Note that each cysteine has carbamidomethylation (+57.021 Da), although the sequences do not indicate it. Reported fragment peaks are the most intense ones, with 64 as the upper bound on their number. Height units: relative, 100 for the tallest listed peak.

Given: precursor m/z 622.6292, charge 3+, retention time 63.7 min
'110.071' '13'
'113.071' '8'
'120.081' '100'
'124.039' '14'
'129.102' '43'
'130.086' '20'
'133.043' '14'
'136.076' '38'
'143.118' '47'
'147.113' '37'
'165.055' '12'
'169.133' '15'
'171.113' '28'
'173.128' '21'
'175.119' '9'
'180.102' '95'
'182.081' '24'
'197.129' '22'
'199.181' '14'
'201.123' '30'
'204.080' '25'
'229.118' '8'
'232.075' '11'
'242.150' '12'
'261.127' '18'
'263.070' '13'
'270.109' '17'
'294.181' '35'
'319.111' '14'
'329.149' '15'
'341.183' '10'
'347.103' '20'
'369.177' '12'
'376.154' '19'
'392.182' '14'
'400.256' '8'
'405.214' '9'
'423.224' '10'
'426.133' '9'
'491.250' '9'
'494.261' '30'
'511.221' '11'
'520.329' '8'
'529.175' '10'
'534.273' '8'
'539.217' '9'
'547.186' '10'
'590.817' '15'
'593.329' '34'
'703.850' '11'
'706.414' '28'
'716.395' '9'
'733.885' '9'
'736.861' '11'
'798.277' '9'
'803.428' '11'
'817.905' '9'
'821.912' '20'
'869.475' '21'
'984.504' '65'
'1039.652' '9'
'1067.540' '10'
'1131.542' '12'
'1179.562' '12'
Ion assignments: 147.113 [y1 +K]; 1179.562 [y9]; 703.850 [y11^2 +NL]; 817.905 [y13^2 +DI]; 232.075 [b2 +CA]; 347.103 [b3 +D]; 129.102 [y1-18]; 130.086 [y1-17]; 133.043 [a1]; 204.080 [a2]; 319.111 [a3]; 120.081 [immonium F]
Top candidate: CADINLDDFLRQEEK (good, 90%)
Theoretical neutral mass: 1864.8625 Da; Error: +1.7 ppm; Backbone bonds with an ion: 5 of 14; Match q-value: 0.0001; Protein match: Serine--tRNA ligase (serS, A0A857DFW0); Precursor neutral mass: 1864.866 Da; Residues the ladder does not order: C1-A2, N5-L6, D7-E14
Probably co-isolated: LM[Oxidation]DYIVAEFK (2+), giving 261.127 [b2]; 294.181 [y2]; 376.154 [b3]; 423.224 [y3]; 494.261 [y4]; 539.217 [b4]; 593.329 [y5]; 706.414 [y6]; 869.475 [y7]; 984.504 [y8]; 1131.542 [y9]

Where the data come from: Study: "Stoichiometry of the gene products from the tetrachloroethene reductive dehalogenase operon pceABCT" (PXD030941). Organism: Dehalobacter restrictus. Sonication lysis, ultracentrifugation into soluble and membrane fractions, RapiGest, reduction/alkylation, Trypsin/LysC digestion, C18 stage tip; nanoLC C18 150 min gradient on Orbitrap Exploris 480, DDA top10 HCD. Cleaved with trypsin. These are HCD spectra acquired on Orbitrap Exploris 480.